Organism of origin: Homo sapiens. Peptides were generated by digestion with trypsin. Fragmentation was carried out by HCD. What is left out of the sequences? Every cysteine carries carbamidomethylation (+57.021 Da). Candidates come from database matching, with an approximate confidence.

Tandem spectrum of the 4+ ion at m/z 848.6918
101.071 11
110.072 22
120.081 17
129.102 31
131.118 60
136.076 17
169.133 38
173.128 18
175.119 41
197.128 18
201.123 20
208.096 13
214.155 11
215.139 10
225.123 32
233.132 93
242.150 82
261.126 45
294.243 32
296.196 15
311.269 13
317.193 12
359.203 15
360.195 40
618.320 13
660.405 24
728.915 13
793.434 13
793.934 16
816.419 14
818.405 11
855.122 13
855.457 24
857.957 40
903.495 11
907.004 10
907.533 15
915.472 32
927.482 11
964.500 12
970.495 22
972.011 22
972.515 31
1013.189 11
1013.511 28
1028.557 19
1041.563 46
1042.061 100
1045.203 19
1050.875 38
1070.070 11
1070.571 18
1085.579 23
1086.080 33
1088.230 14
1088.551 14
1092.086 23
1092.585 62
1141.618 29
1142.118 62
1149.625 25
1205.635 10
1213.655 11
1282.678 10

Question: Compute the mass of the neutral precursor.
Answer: 3390.738 Da, from (m/z − 1.00728) × 4.

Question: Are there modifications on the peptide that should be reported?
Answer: No, none to report.

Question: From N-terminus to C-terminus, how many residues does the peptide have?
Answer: Its length is 29 residues.

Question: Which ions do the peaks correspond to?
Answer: immonium Q (101.071), immonium H (110.072), y(1) (175.119), a(2) (214.155), b(2)-NH3 (225.123), b(2) (242.150), y(3) (317.193), y(6) (618.320), y(13)++ (728.915), y(14)++ (793.434), y(14)++ isotope (793.934), y(8) (818.405), y(22)+++ (855.122), y(22)+++ isotope (855.457), y(15)++ (857.957), y(16)++ (915.472), y(17)++ (972.011), y(17)++ isotope (972.515), y(26)+++ (1013.189), y(18)++ (1028.557), y(10)-H2O (1041.563), y(27)+++ (1050.875), y(19)++ (1085.579), y(19)++ isotope (1086.080), y(20)++ (1149.625), y(21)++ (1213.655)

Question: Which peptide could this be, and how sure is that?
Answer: LQLEETDHQKNLLDEELQRLKAEATEAAR (99%)

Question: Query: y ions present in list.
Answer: y1, y3, y6, y8, y13, y14, y15, y16, y17, y18, y19, y20, y21, y22, y26 and y27.

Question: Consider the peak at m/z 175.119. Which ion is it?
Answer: The signal at m/z 175.119 corresponds to y(1), namely the last residue (R), charge 1+.

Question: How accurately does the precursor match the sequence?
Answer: The calculated m/z is 848.6918, so the error is 0.0 ppm.